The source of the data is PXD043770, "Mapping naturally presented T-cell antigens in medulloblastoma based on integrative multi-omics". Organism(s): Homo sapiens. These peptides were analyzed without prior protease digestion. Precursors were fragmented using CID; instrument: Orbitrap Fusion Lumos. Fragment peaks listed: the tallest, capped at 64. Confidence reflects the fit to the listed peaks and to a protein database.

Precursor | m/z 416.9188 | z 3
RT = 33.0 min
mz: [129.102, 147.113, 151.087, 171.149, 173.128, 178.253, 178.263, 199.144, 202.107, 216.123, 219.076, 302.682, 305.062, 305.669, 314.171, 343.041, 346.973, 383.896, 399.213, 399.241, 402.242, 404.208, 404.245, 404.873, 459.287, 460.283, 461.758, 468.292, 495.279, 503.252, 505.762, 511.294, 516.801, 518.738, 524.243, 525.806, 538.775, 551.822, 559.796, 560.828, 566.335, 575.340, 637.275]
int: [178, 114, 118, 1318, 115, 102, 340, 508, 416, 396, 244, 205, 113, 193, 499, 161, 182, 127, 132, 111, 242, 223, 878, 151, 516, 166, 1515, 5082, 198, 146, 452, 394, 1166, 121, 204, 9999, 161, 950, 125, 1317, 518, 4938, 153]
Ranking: {"VVDYRTRVLK": 0.99}
Precursor mass error: -0.3 ppm
Matched intensity: 74%
Bonds covered: 5 of 9
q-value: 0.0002
Species: Homo sapiens
Neutral mass: 1247.735 Da
Order not fixed by the main ion series: Y4-V8
Ion assignments: 129.102 is y1-H2O | 147.113 is y1 | 171.149 is a2 | 199.144 is b2 | 314.171 is b3 | 383.896 is y9 3+ | 459.287 is y7-H2O 2+ | 468.292 is y7 2+ | 495.279 is b8 2+ | 516.801 is y8-H2O 2+ | 525.806 is y8 2+ | 551.822 is b9 2+ | 566.335 is y9-H2O 2+ | 575.340 is y9 2+